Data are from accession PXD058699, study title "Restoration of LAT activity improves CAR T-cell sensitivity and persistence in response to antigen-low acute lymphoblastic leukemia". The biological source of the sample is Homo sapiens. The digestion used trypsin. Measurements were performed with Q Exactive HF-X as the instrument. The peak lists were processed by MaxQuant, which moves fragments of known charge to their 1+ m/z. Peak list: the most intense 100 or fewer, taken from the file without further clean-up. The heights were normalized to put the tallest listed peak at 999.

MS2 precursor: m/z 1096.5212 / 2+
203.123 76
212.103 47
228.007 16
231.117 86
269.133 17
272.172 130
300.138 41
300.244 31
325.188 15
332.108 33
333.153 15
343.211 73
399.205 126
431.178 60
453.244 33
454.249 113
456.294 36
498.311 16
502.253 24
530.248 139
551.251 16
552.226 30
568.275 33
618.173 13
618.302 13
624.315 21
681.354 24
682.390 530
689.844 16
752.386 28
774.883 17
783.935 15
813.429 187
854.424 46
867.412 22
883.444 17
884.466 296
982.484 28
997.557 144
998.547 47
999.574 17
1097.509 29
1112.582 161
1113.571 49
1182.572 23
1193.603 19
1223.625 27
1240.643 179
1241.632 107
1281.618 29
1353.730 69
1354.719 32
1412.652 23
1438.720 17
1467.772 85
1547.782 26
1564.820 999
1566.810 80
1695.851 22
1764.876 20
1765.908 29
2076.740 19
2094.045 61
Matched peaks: y2 +PR = 272.172 | y3 +A = 343.211 | y4 +L = 456.294 | y6 +PE = 682.390 | y7 +M = 813.429 | y8 +A = 884.466 | y9 +I = 997.557 | y10 +D = 1112.582 | y11 +Q = 1240.643 | y12 +L = 1353.730 | y13 +N = 1467.772 | y14 +P = 1564.820 | y15 +M = 1695.851 | b2 +MV = 231.117 | y11-17 = 1223.625 | y14-17 = 1547.782 | y16-98 = 1764.876 | b4-98 = 399.205 | b5-98 = 530.248 | b8-98 = 854.424 | b9-98 = 982.484 | b12-98 = 1281.618 | a2 = 203.123 | internal PN = 212.103 | internal AMP = 300.138 | internal PNL = 325.188 | internal PNLQ = 453.244 | internal PNLQD = 568.275 | internal PNLQDI = 681.354
Sequence: MVVS[+79.9663]MPNLQDIAMPELAPR 99%
Formula: C91H155N24O30PS3
Explained intensity: 77%
Bond coverage: 14 of 18
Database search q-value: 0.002
Protein: DENN domain-containing protein 3 (DENND3, A2RUS2)
Protein positions: 469-487
Order taken from the database: M1-V2, V3-S4, P14-E15, P18-R19